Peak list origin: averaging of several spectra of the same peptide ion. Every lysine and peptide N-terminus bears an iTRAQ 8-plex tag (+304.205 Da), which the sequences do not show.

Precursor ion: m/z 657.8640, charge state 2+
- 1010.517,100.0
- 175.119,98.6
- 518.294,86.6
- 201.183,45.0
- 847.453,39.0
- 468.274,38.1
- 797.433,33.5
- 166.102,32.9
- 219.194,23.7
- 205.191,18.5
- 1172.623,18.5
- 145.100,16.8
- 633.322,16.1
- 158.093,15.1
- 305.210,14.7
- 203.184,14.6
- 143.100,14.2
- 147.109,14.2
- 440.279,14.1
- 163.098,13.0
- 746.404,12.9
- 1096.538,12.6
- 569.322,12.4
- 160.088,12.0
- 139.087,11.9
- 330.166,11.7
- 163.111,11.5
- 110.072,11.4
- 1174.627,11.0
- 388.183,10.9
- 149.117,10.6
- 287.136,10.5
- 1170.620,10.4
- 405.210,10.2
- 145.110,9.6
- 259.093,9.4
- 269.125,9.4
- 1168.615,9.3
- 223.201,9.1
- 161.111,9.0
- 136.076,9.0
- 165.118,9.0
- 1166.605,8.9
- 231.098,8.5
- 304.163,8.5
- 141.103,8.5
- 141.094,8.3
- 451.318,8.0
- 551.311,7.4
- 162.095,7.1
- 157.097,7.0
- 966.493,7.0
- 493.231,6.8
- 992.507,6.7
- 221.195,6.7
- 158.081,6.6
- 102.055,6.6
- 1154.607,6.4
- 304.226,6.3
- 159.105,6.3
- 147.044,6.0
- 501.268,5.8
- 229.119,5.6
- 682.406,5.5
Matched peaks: 175.12 y1 +R, 304.16 y2 +E, 405.21 y3 +T, 518.29 y4 +L, 633.32 y5 +D, 746.40 y6 +I, 847.45 y7 +T, 468.27 b1 +Y, 569.32 b2 +T, 682.41 b3 +I, 797.43 b4 +D, 158.09 y1-NH3, 287.14 y2-NH3, 388.18 y3-NH3, 501.27 y4-NH3, 551.31 b2-H2O, 440.28 a1, 229.12 ID internal, 231.10 TE internal, 330.17 TID internal, 102.06 immonium E, 136.08 immonium Y, 305.21 whole tag
Ranked matches:
  YTIDLTER (prob. 99%)
Calculated mass: 1313.7134 Da; Matched intensity: 46%; Bonds covered: 7 of 7

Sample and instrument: Biological source: Escherichia coli. Fragmentation | HCD.